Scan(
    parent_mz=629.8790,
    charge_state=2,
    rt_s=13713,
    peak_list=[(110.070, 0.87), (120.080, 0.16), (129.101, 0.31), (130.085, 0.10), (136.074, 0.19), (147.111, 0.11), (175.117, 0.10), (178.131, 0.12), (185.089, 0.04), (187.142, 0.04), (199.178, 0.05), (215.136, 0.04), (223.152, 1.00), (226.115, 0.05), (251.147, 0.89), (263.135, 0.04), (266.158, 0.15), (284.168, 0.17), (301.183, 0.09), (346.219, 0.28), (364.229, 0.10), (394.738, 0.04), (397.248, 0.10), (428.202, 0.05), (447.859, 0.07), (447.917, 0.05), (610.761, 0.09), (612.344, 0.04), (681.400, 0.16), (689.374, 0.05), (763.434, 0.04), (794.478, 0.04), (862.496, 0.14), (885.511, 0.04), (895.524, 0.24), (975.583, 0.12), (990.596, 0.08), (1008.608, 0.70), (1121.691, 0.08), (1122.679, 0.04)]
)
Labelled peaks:
- y(1) +K, 147.111
- y(2) +H, 284.168
- y(3) +I, 397.248
- y(6) +GQV, 681.400
- y(7) +L, 794.478
- y(8) +T, 895.524
- y(9) +I, 1008.608
- y(10) +I, 1121.691
- b(2) +HI, 251.147
- b(3) +I, 364.229
- b(7), 763.434
- b(8) +V, 862.496
- b(9) +I, 975.583
- y(1)-H2O, 129.101
- y(1)-NH3, 130.085
- y(2)-H2O, 266.158
- y(9)-H2O, 990.596
- b(3)-H2O, 346.219
- a(2), 223.152
- int. IT-CO, 187.142
- int. IT, 215.136
- H immonium, 110.070
Interpretation: HIITLGQVIHK
Confidence: near certain, 99%
Modifications: none
Calculated mass: 1257.7557 Da
Intensity explained: 81%
Residues the ladder does not order: G6-Q7

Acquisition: This one is from Homo sapiens. The sample: extract: multidrug inhibitor bead kinase enrichment; method: 2 m monolithic silica-C18 column, Q Exactive. Protease for the digest: trypsin. How were the ions fragmented? By HCD.